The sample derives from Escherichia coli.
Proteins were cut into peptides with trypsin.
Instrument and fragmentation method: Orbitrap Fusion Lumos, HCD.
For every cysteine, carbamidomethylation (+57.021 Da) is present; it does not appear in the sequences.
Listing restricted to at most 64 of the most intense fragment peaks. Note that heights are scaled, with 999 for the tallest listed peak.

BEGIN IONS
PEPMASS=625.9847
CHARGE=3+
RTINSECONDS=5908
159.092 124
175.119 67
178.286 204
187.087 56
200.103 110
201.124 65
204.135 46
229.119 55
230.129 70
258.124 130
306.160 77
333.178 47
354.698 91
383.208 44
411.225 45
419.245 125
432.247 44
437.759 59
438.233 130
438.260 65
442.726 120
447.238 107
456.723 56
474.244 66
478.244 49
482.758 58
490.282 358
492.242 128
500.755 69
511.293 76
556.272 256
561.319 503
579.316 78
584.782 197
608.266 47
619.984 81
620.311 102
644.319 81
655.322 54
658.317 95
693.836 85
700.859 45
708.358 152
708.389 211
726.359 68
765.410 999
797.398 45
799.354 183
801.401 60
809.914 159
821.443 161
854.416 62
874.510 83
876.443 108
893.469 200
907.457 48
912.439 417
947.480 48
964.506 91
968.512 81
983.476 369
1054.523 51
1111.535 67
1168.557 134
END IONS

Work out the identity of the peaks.
175.119 is y_1 +R; 306.160 is y_2 +M; 419.245 is y_3 +L; 490.282 is y_4 +A; 561.319 is y_5 +A; 708.389 is y_6 +F; 354.698 is y_6^2; 765.410 is y_7 +G; 383.208 is y_7^2; 893.469 is y_8 +Q; 447.238 is y_8^2; 964.506 is y_9 +A; 482.758 is y_9^2; 700.859 is y_13^2; 809.914 is y_15^2 +AF; 258.124 is b_2 +AW; 799.354 is b_7; 912.439 is b_8 +L; 456.723 is b_8^2; 983.476 is b_9 +A; 492.242 is b_9^2; 1111.535 is b_10 +Q; 556.272 is b_10^2; 1168.557 is b_11 +G; 584.782 is b_11^2; 658.317 is b_12^2 +F; 693.836 is b_13^2 +A; 876.443 is y_8-NH3; 947.480 is y_9-NH3; 474.244 is y_9-NH3^2; 801.401 is y_15-NH3^2; 230.129 is a_2; 619.984 is precursor-H2O^3; 620.311 is precursor-NH3^3; 200.103 is internal-AQ; 159.092 is immonium W

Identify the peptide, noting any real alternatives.
AWAFHDALAQGFAALMR, very high, 99%
Likely also present: ISYISTGGGAFLEFVEGK (3+, m/z 625.66): 201.124 is b_2; 204.135 is y_2; 333.178 is y_3; 432.247 is y_4; 579.316 is y_5; 708.358 is y_6; 821.443 is y_7; 907.457 is b_10; 968.512 is y_8; 1054.523 is b_11